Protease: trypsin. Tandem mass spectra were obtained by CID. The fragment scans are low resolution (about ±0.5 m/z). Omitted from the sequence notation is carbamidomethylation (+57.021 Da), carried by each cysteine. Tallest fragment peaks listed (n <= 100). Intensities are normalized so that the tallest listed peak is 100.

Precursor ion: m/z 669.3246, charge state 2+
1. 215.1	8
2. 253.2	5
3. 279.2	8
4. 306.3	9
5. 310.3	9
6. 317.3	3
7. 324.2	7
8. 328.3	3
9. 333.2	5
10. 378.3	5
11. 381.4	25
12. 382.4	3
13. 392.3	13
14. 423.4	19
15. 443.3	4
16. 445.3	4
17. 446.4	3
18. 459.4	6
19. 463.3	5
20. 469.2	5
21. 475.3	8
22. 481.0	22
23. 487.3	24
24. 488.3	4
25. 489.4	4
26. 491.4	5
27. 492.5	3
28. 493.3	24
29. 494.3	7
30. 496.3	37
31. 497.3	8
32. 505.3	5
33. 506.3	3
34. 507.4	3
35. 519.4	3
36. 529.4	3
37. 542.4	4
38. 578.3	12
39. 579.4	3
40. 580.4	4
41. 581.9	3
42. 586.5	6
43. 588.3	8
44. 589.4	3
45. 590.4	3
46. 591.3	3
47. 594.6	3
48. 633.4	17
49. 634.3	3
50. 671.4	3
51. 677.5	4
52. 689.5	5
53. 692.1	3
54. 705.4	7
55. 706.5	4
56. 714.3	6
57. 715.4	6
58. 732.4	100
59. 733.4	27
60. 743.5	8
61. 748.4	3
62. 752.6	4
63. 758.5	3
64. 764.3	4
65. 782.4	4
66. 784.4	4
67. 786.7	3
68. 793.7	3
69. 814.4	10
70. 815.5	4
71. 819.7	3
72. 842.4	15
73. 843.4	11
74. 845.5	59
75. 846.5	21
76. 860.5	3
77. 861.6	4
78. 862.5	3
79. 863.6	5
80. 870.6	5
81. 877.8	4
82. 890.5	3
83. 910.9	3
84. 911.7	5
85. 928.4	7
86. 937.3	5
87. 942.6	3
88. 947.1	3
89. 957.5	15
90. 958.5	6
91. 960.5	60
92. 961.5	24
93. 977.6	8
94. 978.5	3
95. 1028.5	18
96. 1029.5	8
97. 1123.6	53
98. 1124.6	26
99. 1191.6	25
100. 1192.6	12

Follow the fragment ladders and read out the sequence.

The precursor m/z of 669.3246 at charge 2+ translates to a neutral mass of 1336.635 Da.

y ladder, starting at 19.018 for water plus a proton, read from the C-terminus:
y2 310.3: +291.3 = maybe C(+57.02) + M, or K/Q + Y; order not shown
y3 381.4: +71.1 = A
y4 496.3: +114.9 = D
y5 633.4: +137.1 = H
y6 732.4: +99.0 = V
y7 845.5: +113.1 = L/I
y8 960.5: +115.0 = D
y9 1123.6: +163.1 = Y
Beyond the last y ion, up to the whole peptide (MH+): 214.0 = maybe D + V, or L/I + T; order not shown

Take a proton (1.007) as the start and read the b series from the N-terminus:
b2 215.1: +214.1 = maybe D + V, or L/I + T; order not shown
b3 378.3: +163.2 = Y
b4 493.3: +115.0 = D
b6 705.4: +212.1 = maybe D + P, or L/I + V; order not shown
b7 842.4: +137.0 = H
b8 957.5: +115.1 = D
b9 1028.5: +71.0 = A
b10 1191.6: +163.1 = Y
What is left from the last b ion to MH+ less water: 128.0 = K/Q

These steps get as far as [gap 214.1]YDLVHDAY(K/Q), leaving the gaps open. Leu and Ile weigh the same, so both are written L.

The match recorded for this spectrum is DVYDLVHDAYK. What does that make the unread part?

Gap 214.1 -> DV (214.095)
The whole peptide comes to 1336.630 Da, against 1336.635 measured.

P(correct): 99%
Peak assignments:
y2: 310.3
y3: 381.4
y4: 496.3
y5: 633.4
y6: 732.4
y7: 845.5
y7(2+): 423.4
y8: 960.5
y8(2+): 481.0
y9: 1123.6
b2: 215.1
b3: 378.3
b4: 493.3
b6: 705.4
b7: 842.4
b8: 957.5
b9: 1028.5
b10: 1191.6
y6-17: 715.4
y8-18: 942.6
b4-18: 475.3
b5-18: 588.3
y3 isotope: 382.4
b4 isotope: 494.3
y4 isotope: 497.3
b5-18 isotope: 589.4
y5 isotope: 634.3
b6 isotope: 706.5
y6 isotope: 733.4
b7 isotope: 843.4
y7 isotope: 846.5
b8 isotope: 958.5
y8 isotope: 961.5
b9 isotope: 1029.5
y9 isotope: 1124.6
b10 isotope: 1192.6